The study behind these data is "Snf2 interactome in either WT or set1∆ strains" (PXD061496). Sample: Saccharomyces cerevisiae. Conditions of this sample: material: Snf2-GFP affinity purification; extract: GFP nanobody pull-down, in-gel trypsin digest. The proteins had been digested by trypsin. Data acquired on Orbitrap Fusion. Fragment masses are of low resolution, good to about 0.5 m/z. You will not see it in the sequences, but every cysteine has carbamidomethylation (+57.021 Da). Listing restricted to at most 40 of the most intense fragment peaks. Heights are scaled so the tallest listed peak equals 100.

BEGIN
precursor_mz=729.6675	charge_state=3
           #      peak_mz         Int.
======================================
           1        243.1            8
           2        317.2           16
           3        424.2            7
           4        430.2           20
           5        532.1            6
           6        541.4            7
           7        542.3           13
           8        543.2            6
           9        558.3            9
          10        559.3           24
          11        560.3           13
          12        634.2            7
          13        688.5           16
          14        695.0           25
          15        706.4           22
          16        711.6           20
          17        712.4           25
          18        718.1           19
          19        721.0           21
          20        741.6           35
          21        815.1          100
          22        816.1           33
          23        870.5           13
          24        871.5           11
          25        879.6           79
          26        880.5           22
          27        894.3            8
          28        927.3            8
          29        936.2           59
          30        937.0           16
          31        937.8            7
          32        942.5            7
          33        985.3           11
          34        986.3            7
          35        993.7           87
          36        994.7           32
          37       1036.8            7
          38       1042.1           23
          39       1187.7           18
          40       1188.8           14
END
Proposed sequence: NSDLEFNTFWDEKGN(deam)EIK
Estimated confidence: about even, 50%
Not ruled out: NSDLEFN(deam)TFWDEKGNEIK - less likely, 30%; another sequence or form - less likely, 20%
Positional isomers that this scan does not fully resolve.
Labelled peaks for the leading candidate:
815.1: y13++
993.7: y16++
879.6: y14++
936.2: y15++
741.6: y12++
559.3: b5+
706.4: b6+
430.2: b4+
317.2: b3+
542.3: b5-NH3+
870.5: y14-H2O++
541.4: b5-H2O+
634.2: y10++
1036.8: y17++
543.2: b5-NH3+ isotope